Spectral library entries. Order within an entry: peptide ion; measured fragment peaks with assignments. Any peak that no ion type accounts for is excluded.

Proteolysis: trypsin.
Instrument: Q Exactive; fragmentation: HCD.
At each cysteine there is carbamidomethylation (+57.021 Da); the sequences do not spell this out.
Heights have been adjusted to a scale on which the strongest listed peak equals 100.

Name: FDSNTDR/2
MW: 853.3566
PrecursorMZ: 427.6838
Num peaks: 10
74.061 8 imm T
120.081 100 imm F
175.119 26 y1
235.107 23 a2
263.102 16 b2
391.191 6 y3
505.233 6 y4
592.266 43 y5
689.277 6 y6-H2O
707.287 22 y6
Probability: 99%